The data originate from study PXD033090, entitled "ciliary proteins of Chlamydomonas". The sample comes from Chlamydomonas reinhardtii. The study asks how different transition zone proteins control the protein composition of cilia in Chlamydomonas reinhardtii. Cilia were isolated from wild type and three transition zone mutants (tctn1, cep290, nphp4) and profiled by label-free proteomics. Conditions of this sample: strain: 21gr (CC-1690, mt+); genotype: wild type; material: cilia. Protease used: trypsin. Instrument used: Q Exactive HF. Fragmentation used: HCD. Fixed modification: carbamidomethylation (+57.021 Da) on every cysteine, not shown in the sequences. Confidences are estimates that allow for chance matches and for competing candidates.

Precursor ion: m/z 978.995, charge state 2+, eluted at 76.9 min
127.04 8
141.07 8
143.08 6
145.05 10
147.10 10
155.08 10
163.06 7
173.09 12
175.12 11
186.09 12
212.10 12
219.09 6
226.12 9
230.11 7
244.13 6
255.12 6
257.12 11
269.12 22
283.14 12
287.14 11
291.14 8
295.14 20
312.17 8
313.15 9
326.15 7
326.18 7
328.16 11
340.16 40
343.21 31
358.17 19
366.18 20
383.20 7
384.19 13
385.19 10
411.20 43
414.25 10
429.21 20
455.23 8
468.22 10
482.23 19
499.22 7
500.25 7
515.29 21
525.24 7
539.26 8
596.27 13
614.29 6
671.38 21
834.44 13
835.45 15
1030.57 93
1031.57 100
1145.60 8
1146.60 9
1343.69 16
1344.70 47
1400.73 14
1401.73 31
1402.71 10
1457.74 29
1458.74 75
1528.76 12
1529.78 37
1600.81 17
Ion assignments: 175.12 -> y1+ +R, 343.21 -> y3+ +PA, 414.25 -> y4+ +A, 515.29 -> y5+ +T, 671.38 -> y7+ +GV, 834.44 -> y8+ +Y, 1030.57 -> y10+ +PV, 1145.60 -> y11+ +D, 1343.69 -> y13+ +PT, 1400.73 -> y14+ +G, 1457.74 -> y15+ +G, 1528.76 -> y16+ +A, 186.09 -> b3+ +GGA, 287.14 -> b4+ +T, 358.17 -> b5+ +A, 429.21 -> b6+ +A, 500.25 -> b7+ +A, 614.29 -> b9+ +GG, 326.18 -> y3-NH3+, 269.12 -> b4-H2O+, 340.16 -> b5-H2O+, 411.20 -> b6-H2O+, 482.23 -> b7-H2O+, 539.26 -> b8-H2O+, 596.27 -> b9-H2O+, 143.08 -> int. AA, 155.08 -> int. GP, 173.09 -> int. AT, 212.10 -> int. GGP, 226.12 -> int. ATA-H2O, 230.11 -> int. GAT, 244.13 -> int. ATA, 257.12 -> int. AAGG, 283.14 -> int. AGGP, 313.15 -> int. GGPT, 1031.57 -> y10+ iso1, 1146.60 -> y11+ iso1
Hits:
1) GGATAAAGGPTDPVYGVTAPAR, confident, 99%
Modified residues: none
Elemental formula: C84H133N25O29
Monoisotopic mass: 1955.9701 Da
Share of listed intensity explained: 63%
Cleavages seen: 15 of 21
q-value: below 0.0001
Source protein: Radial spoke protein 10 (CHLRE_16g690450v5, A0A2K3CU78)
Location: 530-551
Species: Chlamydomonas reinhardtii